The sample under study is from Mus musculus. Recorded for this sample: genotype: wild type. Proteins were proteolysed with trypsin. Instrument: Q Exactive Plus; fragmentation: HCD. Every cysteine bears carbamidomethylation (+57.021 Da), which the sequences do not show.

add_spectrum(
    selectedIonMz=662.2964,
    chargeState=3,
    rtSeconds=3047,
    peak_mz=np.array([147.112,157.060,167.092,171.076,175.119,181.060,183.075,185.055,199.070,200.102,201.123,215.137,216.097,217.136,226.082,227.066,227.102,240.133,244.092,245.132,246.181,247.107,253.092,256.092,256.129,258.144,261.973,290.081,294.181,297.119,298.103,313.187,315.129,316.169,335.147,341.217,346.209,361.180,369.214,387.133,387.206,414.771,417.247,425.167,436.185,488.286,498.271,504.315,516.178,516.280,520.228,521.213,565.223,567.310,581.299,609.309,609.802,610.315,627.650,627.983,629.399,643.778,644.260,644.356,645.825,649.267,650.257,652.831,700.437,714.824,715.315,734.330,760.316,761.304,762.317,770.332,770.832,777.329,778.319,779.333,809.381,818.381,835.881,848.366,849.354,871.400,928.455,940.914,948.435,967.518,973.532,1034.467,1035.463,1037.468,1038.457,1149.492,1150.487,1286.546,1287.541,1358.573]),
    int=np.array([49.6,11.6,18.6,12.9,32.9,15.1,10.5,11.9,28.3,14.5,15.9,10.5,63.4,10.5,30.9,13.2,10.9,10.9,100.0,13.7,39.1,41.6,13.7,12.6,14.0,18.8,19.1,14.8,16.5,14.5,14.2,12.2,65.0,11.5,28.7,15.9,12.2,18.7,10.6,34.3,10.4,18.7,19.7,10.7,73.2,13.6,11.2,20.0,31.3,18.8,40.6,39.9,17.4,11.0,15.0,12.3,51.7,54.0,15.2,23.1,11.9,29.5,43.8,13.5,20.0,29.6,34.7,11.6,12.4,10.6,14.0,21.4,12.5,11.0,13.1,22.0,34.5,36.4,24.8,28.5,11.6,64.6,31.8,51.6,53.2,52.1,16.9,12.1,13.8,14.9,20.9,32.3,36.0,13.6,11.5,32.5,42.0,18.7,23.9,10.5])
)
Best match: NEAIQAAHDSVAQEGQ[Deamidated]CR (tentative, 50%); NEAIQAAHDSVAQ[Deamidated]EGQCR (doubtful, 20%); NEAIQ[Deamidated]AAHDSVAQEGQCR (doubtful, 20%)
Too few site-determining ions to place the modification firmly.
Peak labels (best match): y1 175.119 | a2 216.097 | b2-H2O 226.082 | b2-NH3 227.066 | internal SVA-H2O 240.133 | b2 244.092 | internal SVA 258.144 | b3-H2O 297.119 | b3-NH3 298.103 | internal AIQ 313.187 | b3 315.129 | y2 335.147 | y4 521.213 | b6-H2O 609.309 | y5 650.257 | y13++ 715.315 | y6-H2O 760.316 | y14-H2O++ 770.332 | y14-NH3++ 770.832 | y6 778.319 | y14++ 779.333 | b8-NH3 818.381 | y15++ 835.881 | y7 849.354 | y16++ 871.400 | y8 948.435 | y9 1035.463 | b10 1037.468 | y10 1150.487 | y11 1287.541 | y12 1358.573